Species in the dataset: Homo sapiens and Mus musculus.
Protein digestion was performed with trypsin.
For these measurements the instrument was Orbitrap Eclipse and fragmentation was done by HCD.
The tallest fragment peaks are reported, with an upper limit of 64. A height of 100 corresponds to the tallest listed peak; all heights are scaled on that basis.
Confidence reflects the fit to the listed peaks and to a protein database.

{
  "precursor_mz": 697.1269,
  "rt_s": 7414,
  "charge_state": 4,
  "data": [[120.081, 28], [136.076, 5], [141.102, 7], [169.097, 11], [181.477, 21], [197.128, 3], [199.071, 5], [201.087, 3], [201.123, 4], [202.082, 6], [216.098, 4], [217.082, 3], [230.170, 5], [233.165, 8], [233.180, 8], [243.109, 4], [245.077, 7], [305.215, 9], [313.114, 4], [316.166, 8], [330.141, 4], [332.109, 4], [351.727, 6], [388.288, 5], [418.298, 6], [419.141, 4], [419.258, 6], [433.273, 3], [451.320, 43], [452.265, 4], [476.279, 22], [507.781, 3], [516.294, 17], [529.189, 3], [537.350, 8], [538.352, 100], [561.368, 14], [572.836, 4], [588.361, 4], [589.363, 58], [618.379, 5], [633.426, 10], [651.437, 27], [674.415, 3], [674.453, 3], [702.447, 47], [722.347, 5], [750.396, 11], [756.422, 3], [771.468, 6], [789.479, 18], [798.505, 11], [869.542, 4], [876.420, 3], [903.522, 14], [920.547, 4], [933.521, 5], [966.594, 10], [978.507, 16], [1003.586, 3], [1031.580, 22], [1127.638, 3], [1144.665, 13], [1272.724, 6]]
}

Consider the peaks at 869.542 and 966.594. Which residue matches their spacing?
Peak-to-peak difference 97.052; matches proline (P), residue mass 97.053.

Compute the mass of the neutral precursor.
The m/z less the proton mass (1.00728), all multiplied by 4, is 2784.478 Da.

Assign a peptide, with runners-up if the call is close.
1. [+304.2071]-NGLLSNQLQSSEDEPAFISK[+304.2071] [99%]

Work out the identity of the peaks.
538.352 is y2; 589.363 is b3; 702.447 is b4; 451.320 is y1; 120.081 is immonium F; 651.437 is y3; 1031.580 is b7; 476.279 is b2; 789.479 is b5; 561.368 is a3; 903.522 is b6; 1144.665 is b8; 169.097 is internal PA; 798.505 is y4; 966.594 is y6; 633.426 is y3-H2O; 305.215 is intact tag; 316.166 is internal PAF; 245.077 is internal ED; 141.102 is internal PA-CO; 771.468 is b5-H2O; 1272.724 is b9; 419.258 is b1; 202.082 is internal SN; 199.071 is internal SE-H2O; 330.141 is internal SNQ; 201.123 is internal LS; 332.109 is internal SED; 419.141 is internal SSED; 869.542 is y5; 216.098 is internal QS; 243.109 is internal NQ; 1127.638 is b8-NH3; 674.453 is a4; 1003.586 is a7; 217.082 is internal SE

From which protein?
A-type voltage-gated potassium channel KCND2 (Kcnd2, Q9Z0V2, Mus musculus), residues 450 to 469.

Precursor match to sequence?
The calculated m/z is 697.1270, so the error is -0.2 ppm.

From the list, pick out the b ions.
b1, b2, b3, b4, b5, b6, b7, b8 and b9.

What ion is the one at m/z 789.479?
The m/z 789.479 peak is b5, meaning the first 5 residues (NGLLS), charge 1+.